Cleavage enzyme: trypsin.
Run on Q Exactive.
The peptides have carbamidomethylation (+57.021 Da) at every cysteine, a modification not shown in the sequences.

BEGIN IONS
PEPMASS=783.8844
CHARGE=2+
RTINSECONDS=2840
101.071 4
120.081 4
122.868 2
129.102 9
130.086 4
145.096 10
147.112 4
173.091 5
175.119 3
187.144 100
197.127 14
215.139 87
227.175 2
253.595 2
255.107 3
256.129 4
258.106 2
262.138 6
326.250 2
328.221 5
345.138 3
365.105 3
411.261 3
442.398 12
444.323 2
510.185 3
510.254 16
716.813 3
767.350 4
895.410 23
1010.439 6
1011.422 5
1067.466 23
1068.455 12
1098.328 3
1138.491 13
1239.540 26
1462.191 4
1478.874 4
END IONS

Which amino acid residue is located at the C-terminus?
Lysine, symbol K.

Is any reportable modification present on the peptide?
Yes, this peptide carries deamidation on N7.

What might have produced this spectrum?
* TLITAGN[Deamidated]GAEQTFDK	99%

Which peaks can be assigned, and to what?
101.071  Q immonium
120.081  F immonium
129.102  y(1)-H2O
130.086  y(1)-NH3
145.096  int(TA-CO)
147.112  y(1)
173.091  int(TA)
187.144  a(2)
197.127  b(2)-H2O
215.139  b(2)
227.175  int(LI)
258.106  int(EQ)
262.138  y(2)
328.221  b(3)
345.138  int(TAGN[Deamidated])
411.261  b(4)-H2O
510.254  y(4)
767.350  y(6)
895.410  y(8)
1010.439  y(9)
1067.466  y(10)
1138.491  y(11)
1239.540  y(12)

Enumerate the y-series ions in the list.
y1, y2, y4, y6, y8, y9, y10, y11 and y12.

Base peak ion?
m/z 187.144 is identified as a(2), representing the first 2 residues (TL), charge 1+, minus CO.

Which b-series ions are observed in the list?
b2 and b3.

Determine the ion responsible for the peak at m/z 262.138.
m/z 262.138 is labelled y(2), which refers to the last 2 residues (DK), charge 1+.